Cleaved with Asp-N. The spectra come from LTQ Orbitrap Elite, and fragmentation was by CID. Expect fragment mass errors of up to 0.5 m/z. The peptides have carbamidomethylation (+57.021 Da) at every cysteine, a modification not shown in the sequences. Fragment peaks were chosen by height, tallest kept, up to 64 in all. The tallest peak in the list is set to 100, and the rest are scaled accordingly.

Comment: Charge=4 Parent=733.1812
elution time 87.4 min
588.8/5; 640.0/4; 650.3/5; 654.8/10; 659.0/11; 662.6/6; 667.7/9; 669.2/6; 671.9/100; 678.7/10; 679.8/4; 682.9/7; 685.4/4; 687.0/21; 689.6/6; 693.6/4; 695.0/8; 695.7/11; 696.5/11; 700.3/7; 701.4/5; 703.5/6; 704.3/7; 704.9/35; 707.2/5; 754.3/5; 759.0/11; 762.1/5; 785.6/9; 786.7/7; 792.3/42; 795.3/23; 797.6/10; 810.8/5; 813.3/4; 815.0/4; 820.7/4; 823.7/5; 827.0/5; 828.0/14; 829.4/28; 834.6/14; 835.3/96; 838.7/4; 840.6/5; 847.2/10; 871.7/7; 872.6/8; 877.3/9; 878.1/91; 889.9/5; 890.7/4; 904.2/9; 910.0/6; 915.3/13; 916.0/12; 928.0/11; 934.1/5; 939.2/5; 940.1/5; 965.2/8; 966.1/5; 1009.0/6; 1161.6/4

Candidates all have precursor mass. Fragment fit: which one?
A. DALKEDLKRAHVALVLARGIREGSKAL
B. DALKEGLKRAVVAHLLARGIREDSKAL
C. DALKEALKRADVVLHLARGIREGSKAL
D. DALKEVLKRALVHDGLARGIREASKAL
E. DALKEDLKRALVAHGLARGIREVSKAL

Which one? D, DALKEVLKRALVHDGLARGIREASKAL.

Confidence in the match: high, 99%
Assigned peaks:
- 671.9: y13++
- 797.6: y15++ +HD
- 847.2: y16++ +V
- 678.7: y19+++ +RAL
- 759.0: y21+++ +LK
- 792.3: y22+++ +V
- 835.3: y23+++ +E
- 795.3: b14++
- 916.0: b17++ +GLA